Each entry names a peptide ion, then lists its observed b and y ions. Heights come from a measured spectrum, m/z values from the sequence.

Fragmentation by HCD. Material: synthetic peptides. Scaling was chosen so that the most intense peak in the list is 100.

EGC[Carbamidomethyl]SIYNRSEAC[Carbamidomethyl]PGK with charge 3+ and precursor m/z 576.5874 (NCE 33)
147.113; 8.0 y1
187.071; 2.0 b2
204.134; 5.0 y2
301.187; 42.0 y3
347.102; 3.0 b3
452.719; 5.0 y8^2
461.218; 6.0 y4
509.740; 18.0 y9^2
532.255; 6.0 y5
591.272; 100.0 y10^2
647.814; 31.0 y11^2
661.297; 2.0 y6
691.330; 48.0 y12^2
748.329; 3.0 y7
771.345; 7.0 y13^2
799.856; 7.0 y14^2
1018.473; 1.0 y9
1181.537; 2.0 y10

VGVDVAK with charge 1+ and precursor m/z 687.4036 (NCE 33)
147.113; 17.0 y1
157.097; 10.0 b2
218.150; 33.0 y2
256.166; 10.0 b3
317.218; 27.0 y3
371.193; 100.0 b4
432.245; 21.0 y4
470.261; 18.0 b5
531.314; 5.0 y5
541.298; 10.0 b6
588.335; 14.0 y6

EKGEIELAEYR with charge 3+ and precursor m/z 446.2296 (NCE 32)
175.119; 20.0 y1
258.145; 6.0 b2
269.635; 3.0 y4^2
279.150; 2.0 b5^2
315.166; 3.0 b3
338.182; 66.0 y2
444.209; 11.0 b4
467.225; 47.0 y3
538.262; 100.0 y4
540.272; 7.0 y9^2
557.293; 9.0 b5
604.320; 2.0 y10^2
651.346; 46.0 y5
686.336; 14.0 b6
780.389; 5.0 y6
799.420; 2.0 b7

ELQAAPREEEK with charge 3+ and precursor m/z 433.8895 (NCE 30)
147.113; 22.1 y1
243.134; 3.9 b2
276.155; 20.8 y2
345.674; 2.6 y5^2
394.201; 59.7 y6^2
405.198; 2.6 y3
429.719; 54.5 y7^2
465.238; 100.0 y8^2
529.267; 22.1 y9^2
585.809; 3.9 y10^2
690.342; 2.6 y5
787.394; 28.6 y6
858.432; 11.7 y7
929.469; 6.5 y8

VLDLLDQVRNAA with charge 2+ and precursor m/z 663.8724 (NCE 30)
161.092; 3.0 y2
213.160; 41.0 b2
275.135; 2.0 y3
328.187; 97.0 b3
431.236; 33.0 y4
441.271; 28.0 b4
500.283; 2.0 y9^2
526.809; 2.0 b9^2
530.305; 20.0 y5
554.355; 7.0 b5
583.830; 2.0 b10^2
619.349; 5.0 b11^2
658.363; 31.0 y6
669.382; 3.0 b6
773.390; 100.0 y7
797.440; 8.0 b7
886.474; 73.0 y8
999.558; 28.0 y9
1052.610; 5.0 b9
1114.585; 80.0 y10
1166.653; 2.0 b10
1227.669; 8.0 y11

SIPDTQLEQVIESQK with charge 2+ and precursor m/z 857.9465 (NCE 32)
147.113; 12.0 y1
201.123; 10.0 b2
275.171; 8.0 y2
362.203; 49.0 y3
491.246; 49.0 y4
601.325; 2.0 y10^2
604.330; 45.0 y5
651.849; 3.0 y11^2
703.398; 26.0 y6
757.888; 100.0 y13^2
814.430; 16.0 y14^2
831.457; 31.0 y7
960.500; 72.0 y8
1073.584; 59.0 y9
1201.642; 18.0 y10
1302.690; 25.0 y11
1417.717; 15.0 y12
1514.770; 26.0 y13